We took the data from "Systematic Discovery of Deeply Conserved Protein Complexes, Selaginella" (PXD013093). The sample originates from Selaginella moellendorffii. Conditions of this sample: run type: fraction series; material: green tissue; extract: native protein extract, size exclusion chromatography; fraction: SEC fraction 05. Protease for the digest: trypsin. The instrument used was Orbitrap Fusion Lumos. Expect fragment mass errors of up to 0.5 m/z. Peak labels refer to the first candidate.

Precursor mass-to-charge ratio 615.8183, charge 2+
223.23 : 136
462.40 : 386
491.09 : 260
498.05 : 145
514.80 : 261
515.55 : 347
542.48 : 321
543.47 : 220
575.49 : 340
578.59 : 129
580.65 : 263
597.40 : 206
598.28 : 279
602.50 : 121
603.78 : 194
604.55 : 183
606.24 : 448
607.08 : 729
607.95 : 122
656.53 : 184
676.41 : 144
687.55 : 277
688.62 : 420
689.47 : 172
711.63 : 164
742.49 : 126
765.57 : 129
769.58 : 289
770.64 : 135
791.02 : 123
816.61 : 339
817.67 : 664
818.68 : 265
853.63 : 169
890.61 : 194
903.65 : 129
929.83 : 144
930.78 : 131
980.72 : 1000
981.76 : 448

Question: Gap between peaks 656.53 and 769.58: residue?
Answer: Measured gap 113.05 versus residue mass 113.08: a match to leucine or isoleucine (L/I).

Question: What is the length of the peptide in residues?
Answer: A total of 10 residues.

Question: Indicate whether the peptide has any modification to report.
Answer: The answer is no.

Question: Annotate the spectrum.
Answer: {"a2": 223.23, "y4": 462.40, "y8^2+": 491.09, "y5": 575.49, "parent-H2O^2+": 607.08, "b5": 656.53, "y6": 688.62, "y6 13C": 689.47, "b6": 769.58, "b6 13C": 770.64, "y7": 817.67, "y7 13C": 818.68, "y8": 980.72, "y8 13C": 981.76}

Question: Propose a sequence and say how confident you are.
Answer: SYYEILEVSK
Reliability: 99%

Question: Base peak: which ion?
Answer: For m/z 980.72, the assignment is y8: the last 8 residues (YEILEVSK), charge 1+.

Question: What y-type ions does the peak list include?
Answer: y4, y5, y6, y7 and y8.